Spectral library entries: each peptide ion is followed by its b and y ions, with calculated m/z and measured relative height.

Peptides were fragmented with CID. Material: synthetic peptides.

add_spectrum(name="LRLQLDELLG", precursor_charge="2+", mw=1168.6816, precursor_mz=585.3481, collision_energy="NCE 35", peak_mz=[189.123, 383.277, 434.748, 491.290, 511.335, 528.806, 546.277, 547.832, 624.419, 659.361, 739.446, 868.489, 981.573], rel=[3, 1, 1, 23, 3, 4, 4, 100, 3, 1, 2, 4, 25], label=["y2", "b3", "b7++", "b8++", "b4", "y9++", "y5", "b9++", "b5", "y6", "b6", "b7", "b8"])

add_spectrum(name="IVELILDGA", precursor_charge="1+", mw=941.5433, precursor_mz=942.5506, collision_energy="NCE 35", peak_mz=[342.202, 455.286, 488.271, 568.370, 601.356, 681.455, 730.398, 796.482, 829.467, 853.503], rel=[10, 39, 7, 83, 7, 71, 9, 100, 4, 60], label=["b3", "b4", "y5", "b5", "y6", "b6", "y7", "b7", "y8", "b8"])

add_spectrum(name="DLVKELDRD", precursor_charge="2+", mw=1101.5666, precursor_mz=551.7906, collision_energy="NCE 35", peak_mz=[228.644, 229.118, 290.146, 328.187, 349.708, 388.201, 405.173, 407.221, 437.735, 456.282, 485.272, 494.277, 518.257, 585.324, 647.299, 698.408, 775.394, 813.435, 874.463, 969.536], rel=[8, 28, 24, 15, 1, 38, 12, 4, 42, 6, 68, 80, 51, 12, 100, 10, 68, 19, 18, 6], label=["b4++", "b2", "y2", "b3", "b6++", "y6++", "y3", "b7++", "y7++", "b4", "b8++", "y8++", "y4", "b5", "y5", "b6", "y6", "b7", "y7", "b8"])

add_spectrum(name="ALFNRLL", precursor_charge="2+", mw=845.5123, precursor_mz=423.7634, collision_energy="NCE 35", peak_mz=[132.102, 185.128, 245.186, 258.169, 332.197, 358.216, 388.245, 401.287, 446.240, 515.330, 602.341, 662.398, 715.425], rel=[4, 30, 4, 5, 33, 15, 7, 15, 1, 18, 4, 100, 21], label=["y1", "b2", "y2", "y4++", "b3", "b6++", "y6++", "y3", "b4", "y4", "b5", "y5", "b6"])

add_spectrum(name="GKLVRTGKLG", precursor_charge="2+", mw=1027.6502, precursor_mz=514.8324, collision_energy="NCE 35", peak_mz=[186.124, 189.123, 299.208, 317.218, 365.732, 374.240, 398.276, 420.774, 422.274, 475.287, 477.316, 486.322, 554.377, 631.389, 655.425, 712.446, 730.457, 840.541, 843.541], rel=[9, 3, 6, 2, 2, 2, 5, 41, 21, 8, 100, 7, 6, 11, 16, 4, 23, 12, 33], label=["b2", "y2", "b3", "y3", "y7++", "y4", "b4", "b8++", "y8++", "y5", "b9++", "y9++", "b5", "y6", "b6", "b7", "y7", "b8", "y8"])

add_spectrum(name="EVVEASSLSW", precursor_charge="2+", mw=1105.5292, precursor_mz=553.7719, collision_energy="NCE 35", peak_mz=[205.097, 229.118, 292.129, 328.187, 405.213, 457.229, 492.245, 528.266, 579.277, 615.298, 650.314, 702.330, 779.357, 815.415, 878.425, 902.447, 977.494], rel=[75, 9, 53, 12, 10, 24, 62, 34, 29, 71, 15, 7, 17, 34, 7, 100, 10], label=["y1", "b2", "y2", "b3", "y3", "b4", "y4", "b5", "y5", "b6", "y6", "b7", "y7", "b8", "y8", "b9", "y9"])

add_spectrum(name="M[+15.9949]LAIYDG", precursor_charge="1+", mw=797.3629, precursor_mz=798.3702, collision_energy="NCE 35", peak_mz=[261.127, 332.164, 354.130, 445.248, 467.214, 538.251, 608.311, 651.335, 723.338], rel=[33, 67, 6, 95, 11, 16, 100, 4, 99], label=["b2", "b3", "y3", "b4", "y4", "y5", "b5", "y6", "b6"])

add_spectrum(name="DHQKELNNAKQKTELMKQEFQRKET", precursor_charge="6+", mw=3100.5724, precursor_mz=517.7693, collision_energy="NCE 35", peak_mz=[213.435, 253.093, 319.648, 355.849, 376.190, 377.203, 381.152, 393.535, 398.547, 404.719, 433.212, 436.221, 442.227, 469.241, 478.920, 479.922, 490.233, 509.247, 522.936, 525.752, 533.304, 555.617, 556.619, 589.799, 597.317, 599.317, 636.991, 638.289, 642.003, 653.829, 661.363, 662.838, 679.690, 684.702, 708.381, 717.876, 719.380, 722.376, 746.395, 751.373, 765.390, 783.901, 784.409, 808.431, 834.425, 937.474], rel=[1, 17, 2, 2, 3, 2, 4, 3, 4, 25, 3, 3, 3, 5, 6, 32, 6, 41, 1, 4, 15, 11, 15, 22, 100, 15, 19, 3, 5, 4, 3, 10, 4, 6, 3, 4, 9, 3, 4, 2, 1, 4, 6, 2, 8, 1], label=["b5+++", "b2", "b5++", "y8+++", "b6++", "y3", "b3", "b10+++", "y9+++", "y6++", "b7++", "b11+++", "y10+++", "y7++", "b12+++", "y11+++", "b8++", "b4", "y12+++", "b9++", "y4", "b14+++", "y13+++", "b10++", "y9++", "y14+++", "b16+++", "b5", "y15+++", "b11++", "y5", "y10++", "b17+++", "y16+++", "y17+++", "b12++", "y11++", "b18+++", "y18+++", "b6", "b19+++", "y12++", "y19+++", "y6", "y13++", "y7"])

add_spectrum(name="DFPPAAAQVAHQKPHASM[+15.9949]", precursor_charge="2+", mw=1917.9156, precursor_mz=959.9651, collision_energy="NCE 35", peak_mz=[324.122, 457.208, 461.181, 528.245, 553.275, 558.234, 599.282, 660.828, 670.320, 681.352, 686.329, 696.346, 731.865, 780.391, 798.378, 814.388, 828.917, 833.926, 877.442, 897.446, 902.452, 951.447, 968.484, 1022.484, 1105.542, 1121.552, 1233.601, 1249.611, 1320.648, 1361.696, 1391.685, 1462.722, 1559.775, 1656.828], rel=[1, 2, 2, 2, 2, 23, 3, 2, 3, 2, 8, 6, 3, 5, 18, 7, 100, 11, 20, 9, 65, 20, 2, 13, 12, 7, 12, 5, 5, 28, 2, 1, 4, 2], label=["y3", "b4", "y4", "b5", "b11++", "y5", "b6", "y12++", "b7", "b13++", "y6", "y13++", "y14++", "y15++", "b8", "y7", "y16++", "b16++", "b17++", "b9", "y17++", "y8", "b10", "y9", "b11", "y10", "b12", "y11", "y12", "b13", "y13", "y14", "y15", "y16"])

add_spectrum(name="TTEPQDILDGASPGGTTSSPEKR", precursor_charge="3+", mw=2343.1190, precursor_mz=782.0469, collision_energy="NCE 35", peak_mz=[303.214, 332.145, 453.238, 529.309, 558.786, 602.302, 637.820, 666.331, 672.284, 703.373, 723.845, 836.929, 894.442, 898.452, 958.471, 1006.998, 1013.479, 1071.519, 1116.564, 1141.537], rel=[2, 2, 1, 1, 6, 11, 2, 22, 93, 1, 18, 9, 8, 2, 2, 100, 3, 26, 3, 1], label=["y2", "b3", "y8++", "y4", "y11++", "y12++", "y13++", "y14++", "b6", "y6", "y15++", "y17++", "y18++", "b8", "y19++", "y20++", "b9", "y21++", "y11", "b11"])

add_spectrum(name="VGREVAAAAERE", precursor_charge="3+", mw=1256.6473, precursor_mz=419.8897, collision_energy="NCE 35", peak_mz=[148.060, 252.624, 271.158, 288.143, 304.162, 306.677, 313.198, 323.661, 342.195, 359.180, 377.714, 413.233, 433.204, 442.241, 477.754, 504.241, 541.309, 551.286, 555.804, 575.278, 579.797, 612.346, 646.315, 683.383, 717.353, 754.421], rel=[2, 13, 2, 34, 5, 10, 4, 29, 24, 5, 47, 4, 48, 5, 2, 100, 7, 1, 12, 53, 5, 29, 19, 27, 2, 8], label=["y1", "y4++", "b5++", "y5++", "y2", "b6++", "b3", "y6++", "b7++", "y7++", "b8++", "b9++", "y3", "b4", "b10++", "y4", "b5", "y10++", "b11++", "y5", "y11++", "b6", "y6", "b7", "y7", "b8"])

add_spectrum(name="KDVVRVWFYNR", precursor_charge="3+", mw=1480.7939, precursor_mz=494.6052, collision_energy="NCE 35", peak_mz=[175.119, 226.616, 299.687, 442.266, 452.225, 515.795, 520.775, 570.309, 599.294, 619.843, 677.357, 785.373], rel=[2, 5, 1, 2, 4, 2, 3, 14, 5, 33, 100, 1], label=["y1", "y3++", "b5++", "b4", "y3", "b8++", "y7++", "y8++", "y4", "y9++", "y10++", "y5"])

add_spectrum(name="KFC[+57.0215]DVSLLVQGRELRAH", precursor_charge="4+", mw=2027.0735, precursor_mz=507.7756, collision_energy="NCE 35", peak_mz=[248.653, 355.869, 369.168, 393.563, 419.736, 425.710, 431.258, 460.269, 468.587, 482.252, 483.765, 493.291, 496.299, 531.786, 533.299, 551.228, 584.977, 589.841, 625.342, 634.000, 646.383, 650.297, 689.899, 737.329, 739.434, 766.898, 796.947, 850.413, 963.497], rel=[3, 6, 7, 16, 9, 2, 13, 12, 1, 5, 30, 4, 1, 2, 100, 8, 1, 58, 2, 14, 17, 9, 18, 12, 2, 5, 2, 17, 3], label=["y4++", "y9+++", "b6++", "y10+++", "y7++", "b7++", "y11+++", "y12+++", "b12+++", "b8++", "y8++", "y13+++", "y4", "b9++", "y9++", "b4", "y15+++", "y10++", "y5", "y16+++", "y11++", "b5", "y12++", "b6", "y13++", "b13++", "y14++", "b7", "b8"])